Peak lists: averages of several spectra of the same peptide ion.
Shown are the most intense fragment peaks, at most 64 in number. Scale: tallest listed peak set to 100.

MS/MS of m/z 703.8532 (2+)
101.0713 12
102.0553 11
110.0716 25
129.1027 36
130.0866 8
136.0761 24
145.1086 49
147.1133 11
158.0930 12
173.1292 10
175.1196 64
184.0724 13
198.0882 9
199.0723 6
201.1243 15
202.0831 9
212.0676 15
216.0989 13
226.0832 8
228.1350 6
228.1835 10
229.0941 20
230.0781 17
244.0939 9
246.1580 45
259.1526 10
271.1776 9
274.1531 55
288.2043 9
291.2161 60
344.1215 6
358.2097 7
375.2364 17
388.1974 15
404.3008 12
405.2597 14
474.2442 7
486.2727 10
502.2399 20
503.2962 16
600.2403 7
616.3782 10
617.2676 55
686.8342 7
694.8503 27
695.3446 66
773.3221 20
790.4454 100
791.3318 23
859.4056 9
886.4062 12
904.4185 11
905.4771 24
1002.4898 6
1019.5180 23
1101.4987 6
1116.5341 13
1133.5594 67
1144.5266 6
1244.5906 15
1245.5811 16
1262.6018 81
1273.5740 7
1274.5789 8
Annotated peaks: 101.07 (immonium Q) | 102.06 (immonium E) | 145.11 (cleaved tag) | 158.09 (y_1-NH3) | 173.13 (internal SI-CO) | 175.12 (y_1) | 198.09 (internal QS-H2O) | 201.12 (internal SI) | 202.08 (internal ND-CO) | 216.10 (internal QS) | 229.09 (internal NN) | 230.08 (internal ND) | 246.16 (a_1) | 271.18 (y_2-NH3) | 274.15 (b_1) | 288.20 (y_2) | 344.12 (internal NND) | 358.21 (y_3-NH3) | 375.24 (y_3) | 388.20 (b_2) | 474.24 (a_3) | 486.27 (y_4-NH3) | 502.24 (b_3) | 503.30 (y_4) | 600.24 (b_4-NH3) | 616.38 (y_5) | 617.27 (b_4) | 694.85 (precursor-H2O++) | 695.34 (precursor-NH3++) | 773.32 (b_6-H2O) | 790.45 (y_7) | 791.33 (b_6) | 886.41 (b_7-H2O) | 904.42 (b_7) | 905.48 (y_8) | 1002.49 (y_9-NH3) | 1019.52 (y_9) | 1101.50 (b_9-H2O) | 1116.53 (y_10-NH3) | 1133.56 (y_10)
Top candidate: [iTRAQ4plex]-ENNDSSIQSIR
P(correct): 99%
Mods: an iTRAQ 4-plex tag on the N-terminus
Formula: C53[13C]3H95N18[15N]O23
Calculated monoisotopic mass: 1405.6919 Da
Cleavages seen: 9 of 10
Order not shown by the fragments: none

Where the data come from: Sample from Plasmodium falciparum. Fragment ions were generated by HCD.